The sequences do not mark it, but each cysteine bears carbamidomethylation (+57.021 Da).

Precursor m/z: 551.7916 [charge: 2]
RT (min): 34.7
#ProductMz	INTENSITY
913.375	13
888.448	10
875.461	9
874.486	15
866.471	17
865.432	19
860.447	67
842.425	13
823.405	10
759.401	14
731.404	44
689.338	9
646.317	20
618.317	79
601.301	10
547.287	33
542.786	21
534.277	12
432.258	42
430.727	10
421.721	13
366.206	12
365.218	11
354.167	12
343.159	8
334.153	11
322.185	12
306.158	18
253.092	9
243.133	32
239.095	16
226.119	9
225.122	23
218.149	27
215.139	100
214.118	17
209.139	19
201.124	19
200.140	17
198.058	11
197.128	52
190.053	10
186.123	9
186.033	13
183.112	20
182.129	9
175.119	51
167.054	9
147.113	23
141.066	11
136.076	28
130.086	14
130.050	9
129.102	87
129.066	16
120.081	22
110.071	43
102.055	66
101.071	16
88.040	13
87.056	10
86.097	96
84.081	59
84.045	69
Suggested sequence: EIELADKER - near certain, 99%
Mods: none
Mass error: +1.9 ppm
Cleavages seen: 6 of 8
Protein's organism: Mytilus edulis
Measured neutral mass: 1101.569 Da
Order not shown by the fragments: E1-I2, K7-E8
Annotation:
  84.05 immonium E-H2O
  84.08 immonium K-NH3
  86.10 immonium L/I
  88.04 immonium D
  102.06 a1
  175.12 y1
  215.14 a2
  225.12 b2-H2O
  243.13 b2
  354.17 b3-H2O
  366.21 y6^2+
  421.72 y7-H2O^2+
  430.73 y7^2+
  432.26 y3
  542.79 parent-H2O^2+
  547.29 y4
  618.32 y5
  731.40 y6
  860.45 y7

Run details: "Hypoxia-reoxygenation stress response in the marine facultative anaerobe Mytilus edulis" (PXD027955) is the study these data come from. Material from Mytilus edulis was analysed. Digestive gland mitochondria; Pro-Q Diamond phosphoprotein enrichment; short SDS-PAGE, in-gel reduction, alkylation, trypsin digestion, StageTip cleanup; nano-LC reversed phase ESI-MS/MS on Q Exactive Plus, label-free. Sample details: material: digestive gland mitochondria; extract: phosphoprotein enrichment; treatment: hypoxia-reoxygenation (10 min anoxia, 15 min reoxygenation). Proteins were digested with trypsin.